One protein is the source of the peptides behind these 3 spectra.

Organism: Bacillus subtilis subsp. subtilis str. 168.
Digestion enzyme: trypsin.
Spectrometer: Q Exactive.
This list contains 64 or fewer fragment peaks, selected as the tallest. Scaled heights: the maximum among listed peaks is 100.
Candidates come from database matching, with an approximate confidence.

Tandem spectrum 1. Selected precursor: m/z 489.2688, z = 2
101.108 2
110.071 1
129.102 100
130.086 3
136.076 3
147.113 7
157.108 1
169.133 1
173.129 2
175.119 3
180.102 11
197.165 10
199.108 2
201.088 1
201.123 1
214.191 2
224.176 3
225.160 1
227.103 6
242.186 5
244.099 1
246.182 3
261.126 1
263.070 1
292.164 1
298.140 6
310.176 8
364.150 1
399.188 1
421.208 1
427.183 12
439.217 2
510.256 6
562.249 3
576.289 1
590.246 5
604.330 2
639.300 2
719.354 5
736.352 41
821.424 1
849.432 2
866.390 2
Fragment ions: 147.113 [y1 +K]; 310.176 [y2 +Y]; 439.217 [y3 +E]; 510.256 [y4 +A]; 639.300 [y5 +E]; 736.352 [y6 +P]; 849.432 [y7 +I]; 242.186 [b2 +KI]; 129.102 [y1-H2O]; 130.086 [y1-NH3]; 292.164 [y2-H2O]; 421.208 [y3-H2O]; 224.176 [b2-H2O]; 225.160 [b2-NH3]; 101.108 [a1]; 214.191 [a2]; 298.140 [int. PEA]; 364.150 [int. AEY]; 427.183 [int. PEAE]; 590.246 [int. PEAEY]; 136.076 [imm(Y)]
First choice: KIPEAEYK 99%

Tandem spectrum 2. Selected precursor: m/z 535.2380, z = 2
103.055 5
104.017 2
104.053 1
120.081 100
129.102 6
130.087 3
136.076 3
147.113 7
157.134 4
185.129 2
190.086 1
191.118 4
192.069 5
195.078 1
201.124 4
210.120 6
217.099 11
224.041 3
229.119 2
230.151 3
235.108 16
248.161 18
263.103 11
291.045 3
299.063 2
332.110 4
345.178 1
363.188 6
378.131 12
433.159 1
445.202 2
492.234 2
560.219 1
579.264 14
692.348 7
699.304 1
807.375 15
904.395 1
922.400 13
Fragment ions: 147.113 [y1 +K]; 248.161 [y2 +T]; 363.188 [y3 +D]; 492.234 [y4 +E]; 579.264 [y5 +S]; 692.348 [y6 +L]; 807.375 [y7 +D]; 922.400 [y8 +D]; 263.103 [b2 +FD]; 378.131 [b3 +D]; 129.102 [y1-H2O]; 130.087 [y1-NH3]; 230.151 [y2-H2O]; 345.178 [y3-H2O]; 904.395 [y8-H2O]; 235.108 [a2]; 201.124 [int. LS]; 229.119 [int. DL]; 332.110 [int. SED]; 433.159 [int. SEDT]; 120.081 [imm(F)]
First choice: FDDLSEDTK 99%

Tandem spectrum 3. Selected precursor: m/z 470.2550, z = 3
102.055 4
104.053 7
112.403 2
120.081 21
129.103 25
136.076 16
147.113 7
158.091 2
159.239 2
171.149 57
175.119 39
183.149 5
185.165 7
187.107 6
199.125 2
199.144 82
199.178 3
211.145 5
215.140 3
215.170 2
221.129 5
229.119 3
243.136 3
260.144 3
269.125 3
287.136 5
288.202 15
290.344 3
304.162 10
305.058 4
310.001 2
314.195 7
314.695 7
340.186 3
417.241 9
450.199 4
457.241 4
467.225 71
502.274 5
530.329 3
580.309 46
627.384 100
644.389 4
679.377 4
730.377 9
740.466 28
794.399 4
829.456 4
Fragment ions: 175.119 [y1 +R]; 304.162 [y2 +E]; 467.225 [y3 +Y]; 580.309 [y4 +L]; 679.377 [y5 +V]; 340.186 [y5++]; 794.399 [y6 +D]; 260.144 [b2 +MK]; 502.274 [b4 +EL]; 730.377 [b6 +ID]; 829.456 [b7 +V]; 158.091 [y1-NH3]; 287.136 [y2-NH3]; 450.199 [y3-NH3]; 102.055 [imm(E)]; 104.053 [imm(M)]; 136.076 [imm(Y)]
First choice: MKELIDVLYER 98%

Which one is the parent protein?
Carboxypeptidase 1 (ypwA, P50848).

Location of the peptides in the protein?
MKELIDVLYER (63-73), FDDLSEDTK (74-82), KIPEAEYK (97-104).

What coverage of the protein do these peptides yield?
The peptides cover 28 of the 501 residues, i.e. 6%.